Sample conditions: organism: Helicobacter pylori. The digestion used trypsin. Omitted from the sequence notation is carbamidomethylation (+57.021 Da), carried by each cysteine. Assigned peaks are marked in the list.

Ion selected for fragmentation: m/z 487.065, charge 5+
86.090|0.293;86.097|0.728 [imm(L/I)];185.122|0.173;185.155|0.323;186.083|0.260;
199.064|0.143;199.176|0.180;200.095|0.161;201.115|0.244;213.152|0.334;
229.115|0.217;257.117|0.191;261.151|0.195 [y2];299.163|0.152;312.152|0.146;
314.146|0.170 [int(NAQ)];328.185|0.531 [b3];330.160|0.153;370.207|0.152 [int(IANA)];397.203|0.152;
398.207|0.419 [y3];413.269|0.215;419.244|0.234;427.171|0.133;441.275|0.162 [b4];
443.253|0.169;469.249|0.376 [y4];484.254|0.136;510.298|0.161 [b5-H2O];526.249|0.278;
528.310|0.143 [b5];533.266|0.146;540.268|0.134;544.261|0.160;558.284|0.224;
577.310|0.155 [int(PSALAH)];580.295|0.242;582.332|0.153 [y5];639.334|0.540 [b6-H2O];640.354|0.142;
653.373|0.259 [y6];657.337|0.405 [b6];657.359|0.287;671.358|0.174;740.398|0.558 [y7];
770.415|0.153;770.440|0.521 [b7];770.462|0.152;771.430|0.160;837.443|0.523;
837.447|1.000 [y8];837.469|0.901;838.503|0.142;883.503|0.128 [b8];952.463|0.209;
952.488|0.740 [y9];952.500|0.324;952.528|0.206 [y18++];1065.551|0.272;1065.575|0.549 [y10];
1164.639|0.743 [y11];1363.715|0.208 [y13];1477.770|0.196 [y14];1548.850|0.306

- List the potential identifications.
  * IVDLSEIIANAQVIDPSALAHNK (prob. 0.99)